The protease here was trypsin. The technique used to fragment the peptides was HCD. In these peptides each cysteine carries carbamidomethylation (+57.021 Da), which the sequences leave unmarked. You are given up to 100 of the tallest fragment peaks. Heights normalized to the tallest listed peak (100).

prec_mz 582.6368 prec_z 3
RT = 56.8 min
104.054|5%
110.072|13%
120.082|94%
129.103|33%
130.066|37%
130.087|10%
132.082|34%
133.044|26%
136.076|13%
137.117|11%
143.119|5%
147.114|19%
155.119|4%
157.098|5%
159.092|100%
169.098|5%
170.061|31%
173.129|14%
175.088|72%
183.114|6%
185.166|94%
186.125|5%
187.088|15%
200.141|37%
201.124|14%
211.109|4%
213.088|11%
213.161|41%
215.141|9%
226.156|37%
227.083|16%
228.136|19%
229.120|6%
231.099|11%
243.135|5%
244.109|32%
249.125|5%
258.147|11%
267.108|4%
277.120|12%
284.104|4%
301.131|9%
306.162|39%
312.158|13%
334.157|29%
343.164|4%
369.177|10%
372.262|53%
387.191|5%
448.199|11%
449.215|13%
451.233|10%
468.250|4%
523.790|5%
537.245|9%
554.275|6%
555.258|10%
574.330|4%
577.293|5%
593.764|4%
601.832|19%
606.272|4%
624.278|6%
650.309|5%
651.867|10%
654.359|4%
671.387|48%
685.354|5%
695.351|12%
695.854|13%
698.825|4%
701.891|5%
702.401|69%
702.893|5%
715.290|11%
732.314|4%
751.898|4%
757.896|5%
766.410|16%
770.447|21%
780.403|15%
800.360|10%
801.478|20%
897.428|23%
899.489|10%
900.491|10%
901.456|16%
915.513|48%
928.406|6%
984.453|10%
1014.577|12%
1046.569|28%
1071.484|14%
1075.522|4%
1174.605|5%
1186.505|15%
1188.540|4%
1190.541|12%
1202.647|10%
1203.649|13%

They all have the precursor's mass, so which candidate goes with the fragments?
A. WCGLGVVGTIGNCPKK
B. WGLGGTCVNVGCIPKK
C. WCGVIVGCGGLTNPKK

Select B (WGLGGTCVNVGCIPKK). Totals of matched b and y ions: 3 for A, 12 for B and 3 for C.

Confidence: confident, 99%
Marked peaks: W immonium 159.09; y(6) 702.40; y(3) 372.26; y(8) 915.51; y(1)-H2O 129.10; b(2) 244.11; C(cam) immonium 133.04; y(7) 801.48; y(1) 147.11; internal GLG 228.14; y(15)²⁺ 780.40; y(13)²⁺ M+1 695.85; y(9) 1014.58; y(13)²⁺ 695.35; y(1)-NH3 130.09; b(6)-H2O 554.28; b(9)-NH3 928.41; y(10) 1174.61; y(14)²⁺ 751.90; b(7) 732.31